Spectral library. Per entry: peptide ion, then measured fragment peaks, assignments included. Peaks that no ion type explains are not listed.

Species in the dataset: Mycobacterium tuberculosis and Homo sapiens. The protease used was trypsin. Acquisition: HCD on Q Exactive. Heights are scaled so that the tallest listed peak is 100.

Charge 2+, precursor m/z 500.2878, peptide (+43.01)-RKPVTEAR
• 112.087|13 [imm(R-NH3)]
• 157.108|7 [y1-H2O]
• 158.092|13 [y1-NH3]
• 175.119|45 [y1]
• 200.114|7 [b1]
• 229.130|5 [y2-NH3]
• 246.156|58 [y2]
• 476.245|8 [y4]
• 491.776|100 [prec-NH3^2+]
• 575.319|5 [y5]
• 672.366|31 [y6]
• 737.393|14 [b6-NH3]
• 754.423|7 [b6]
• 800.461|7 [y7]
Certainty: good

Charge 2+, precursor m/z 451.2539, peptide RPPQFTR
• 112.087|63 [imm(R-NH3)]
• 120.081|42 [imm(F)]
• 157.108|72 [y1-H2O]
• 158.092|37 [y1-NH3]
• 167.118|8 [internal-PP-CO]
• 175.119|96 [y1]
• 195.113|8 [internal-PP]
• 226.118|20 [internal-PQ]
• 254.161|14 [b2]
• 259.140|16 [y2-NH3]
• 324.677|20 [y5^2+]
• 373.203|44 [y6^2+]
• 406.207|8 [y3-NH3]
• 442.248|33 [prec-H2O^2+]
• 442.741|96 [prec-NH3^2+]
• 462.246|9 [b4-NH3]
• 479.272|30 [b4]
• 551.293|11 [y4]
• 598.345|18 [a5]
• 609.318|8 [b5-NH3]
• 626.341|21 [b5]
• 631.323|9 [y5-NH3]
• 648.346|60 [y5]
• 699.394|15 [a6]
• 727.388|20 [b6]
• 728.376|21 [y6-NH3]
• 745.399|100 [y6]
Certainty: firm

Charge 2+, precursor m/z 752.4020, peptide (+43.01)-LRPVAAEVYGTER
• 102.055|9 [imm(E)]
• 112.088|10 [imm(R-NH3)]
• 129.103|46 [a1]
• 136.076|66 [imm(Y)]
• 157.098|10 [b1]
• 158.093|7 [y1-NH3]
• 169.133|22 [internal-PV-CO]
• 175.119|68 [y1]
• 197.129|27 [internal-PV]
• 213.089|6 [internal-TE-H2O]
• 231.098|8 [internal-TE]
• 285.203|6 [a2]
• 313.197|49 [b2]
• 445.201|8 [y4-NH3]
• 596.306|7 [y11^2+]
• 665.838|11 [y12-NH3^2+]
• 724.365|13 [y6]
• 743.390|9 [prec-H2O^2+]
• 743.886|41 [prec-NH3^2+]
• 780.441|12 [b7]
• 853.407|9 [y7]
• 879.498|7 [b8]
• 924.437|11 [y8]
• 995.474|22 [y9]
• 1191.599|100 [y11]
Certainty: good

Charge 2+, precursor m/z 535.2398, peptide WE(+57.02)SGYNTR
• 112.087|3 [imm(R-NH3)]
• 136.076|22 [imm(Y)]
• 158.093|5 [y1-NH3]
• 159.092|100 [imm(W)]
• 175.119|16 [y1]
• 259.140|3 [y2-NH3]
• 276.166|4 [y2]
• 308.125|2 [internal-SGY]
• 345.156|6 [a2]
• 373.149|3 [b2]
• 390.210|6 [y3]
• 553.272|5 [y4]
• 610.294|19 [y5]
• 680.298|3 [y6-NH3]
• 697.326|76 [y6]
• 865.380|6 [y7-H2O]
• 883.390|46 [y7]
Certainty: good